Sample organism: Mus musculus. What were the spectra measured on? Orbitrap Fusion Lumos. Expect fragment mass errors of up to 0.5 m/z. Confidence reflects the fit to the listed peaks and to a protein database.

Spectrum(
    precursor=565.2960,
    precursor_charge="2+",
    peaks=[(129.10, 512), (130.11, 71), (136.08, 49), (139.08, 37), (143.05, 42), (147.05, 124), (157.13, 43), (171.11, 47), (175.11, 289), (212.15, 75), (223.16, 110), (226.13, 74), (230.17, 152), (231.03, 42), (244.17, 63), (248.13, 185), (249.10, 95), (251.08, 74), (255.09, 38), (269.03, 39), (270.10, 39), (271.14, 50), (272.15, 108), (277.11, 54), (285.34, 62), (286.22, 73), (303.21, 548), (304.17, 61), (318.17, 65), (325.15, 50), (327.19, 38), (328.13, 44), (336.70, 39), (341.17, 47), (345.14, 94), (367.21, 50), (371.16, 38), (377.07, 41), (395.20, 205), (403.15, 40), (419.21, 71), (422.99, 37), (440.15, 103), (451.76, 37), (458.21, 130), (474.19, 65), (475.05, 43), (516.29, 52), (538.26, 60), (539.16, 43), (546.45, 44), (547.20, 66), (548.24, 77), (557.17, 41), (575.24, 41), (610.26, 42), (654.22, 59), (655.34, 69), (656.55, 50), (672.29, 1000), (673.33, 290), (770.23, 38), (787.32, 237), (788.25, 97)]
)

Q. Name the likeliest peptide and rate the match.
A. (ac)-ATKDPTAVER 0.85; or ATK(ac)DPTAVER 0.15
The doubt is over which residue is modified.

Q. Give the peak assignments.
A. 157.13 y1-H2O | 175.11 y1 | 325.15 b3-H2O | 403.15 y3 | 440.15 b4-H2O | 458.21 b4 | 474.19 y4 | 538.26 b5-NH3 | 575.24 y5 | 655.34 y6-NH3 | 672.29 y6 | 673.33 y6 isotope | 787.32 y7 | 788.25 y7 isotope

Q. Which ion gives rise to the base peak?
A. Peak m/z 672.29 -> y6: the last 6 residues (PTAVER), charge 1+.